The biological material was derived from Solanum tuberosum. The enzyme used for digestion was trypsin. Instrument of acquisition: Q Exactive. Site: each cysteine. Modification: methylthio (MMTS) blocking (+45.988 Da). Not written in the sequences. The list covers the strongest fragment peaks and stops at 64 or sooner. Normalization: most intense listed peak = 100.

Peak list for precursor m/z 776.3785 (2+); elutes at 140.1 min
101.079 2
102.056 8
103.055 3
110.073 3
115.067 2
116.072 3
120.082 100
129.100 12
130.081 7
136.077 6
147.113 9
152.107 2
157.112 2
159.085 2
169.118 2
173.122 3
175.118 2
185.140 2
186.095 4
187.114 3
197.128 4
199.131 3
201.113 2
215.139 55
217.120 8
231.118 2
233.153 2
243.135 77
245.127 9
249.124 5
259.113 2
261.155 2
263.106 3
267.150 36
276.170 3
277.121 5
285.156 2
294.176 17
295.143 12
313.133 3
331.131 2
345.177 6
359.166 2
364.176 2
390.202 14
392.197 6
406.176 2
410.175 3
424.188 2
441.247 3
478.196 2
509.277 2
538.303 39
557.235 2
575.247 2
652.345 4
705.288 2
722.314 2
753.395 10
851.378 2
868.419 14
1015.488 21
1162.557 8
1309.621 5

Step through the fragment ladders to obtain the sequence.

Precursor (2+) at m/z 776.3785: neutral mass 1550.742 Da.

The y ladder begins at 19.018 (water plus a proton) and is read from the C-terminus:
y1 147.113: +128.095 = K
y3 441.247: +294.134 = a mass that would fit F + F
y4 538.303: +97.056 = P
y5 652.345: +114.042 = N
y6 753.395: +101.050 = T
y7 868.419: +115.024 = D
y8 1015.488: +147.069 = F
y9 1162.557: +147.069 = F
y10 1309.621: +147.064 = F
Whole peptide (MH+) minus the last y ion: 242.13 = possibly E + L/I, or K + N

The b series is read from the N-terminus and starts from a proton (1.007):
b2 243.135: +242.128 = possibly E + L/I, or K + N
b3 390.202: +147.067 = F

These singly charged ions give only part of the sequence: <242.128>FFFDTNP<294.134>K.

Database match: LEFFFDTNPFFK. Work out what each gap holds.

242.128 Da is LE, whose residues add up to 242.127.
294.134 Da is FF, whose residues add up to 294.137.
Calculated mass 1550.745 Da; observed 1550.742 Da.

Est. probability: 0.99
Peaks accounted for: y1 147.113, y3 441.247, y4 538.303, y5 652.345, y6 753.395, y7 868.419, y8 1015.488, y9 1162.557, y10 1309.621, b2 243.135, b3 390.202, y2-H2O 276.170, a2 215.139, PF internal 245.127, FF-CO internal 267.150, FF internal 295.143, PFF internal 392.197, EFF-H2O internal 406.176, EFF internal 424.188, FDTN internal 478.196, FFFD internal 557.235, imm(E) 102.056, imm(F) 120.082